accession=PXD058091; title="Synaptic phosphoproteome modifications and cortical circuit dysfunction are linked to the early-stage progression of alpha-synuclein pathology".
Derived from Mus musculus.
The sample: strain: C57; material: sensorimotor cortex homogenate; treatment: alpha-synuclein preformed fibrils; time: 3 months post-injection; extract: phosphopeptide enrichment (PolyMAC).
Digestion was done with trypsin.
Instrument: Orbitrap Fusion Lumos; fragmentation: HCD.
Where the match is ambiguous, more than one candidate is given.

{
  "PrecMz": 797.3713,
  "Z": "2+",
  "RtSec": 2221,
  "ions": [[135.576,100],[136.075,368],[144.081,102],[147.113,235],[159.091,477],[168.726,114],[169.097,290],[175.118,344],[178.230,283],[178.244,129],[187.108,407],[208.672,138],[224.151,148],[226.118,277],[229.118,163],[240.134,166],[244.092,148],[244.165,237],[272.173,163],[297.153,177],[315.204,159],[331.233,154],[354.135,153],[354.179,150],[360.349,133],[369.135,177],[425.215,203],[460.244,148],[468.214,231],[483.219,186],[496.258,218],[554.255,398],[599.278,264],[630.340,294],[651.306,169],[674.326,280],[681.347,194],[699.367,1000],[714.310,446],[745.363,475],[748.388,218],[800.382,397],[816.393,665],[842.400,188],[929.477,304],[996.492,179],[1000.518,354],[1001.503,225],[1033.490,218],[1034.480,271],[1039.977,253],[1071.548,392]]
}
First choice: VGS(+79.97)AGAAALAAGGAGGAER (confidence 99%)
Modifications: phosphorylation on S3
Error: -1.7 ppm
Peak labels:
y1: 175.118
b3-H3PO4: 226.118
b4-H3PO4: 297.153
b5-H3PO4: 354.179
b6-H3PO4: 425.215
b7-H3PO4: 496.258
y7-H2O: 599.278
y8: 674.326
y9: 745.363
precursor-H3PO4(2+): 748.388
y10: 816.393
y11: 929.477
y12: 1000.518
b13: 1034.480
y13: 1071.548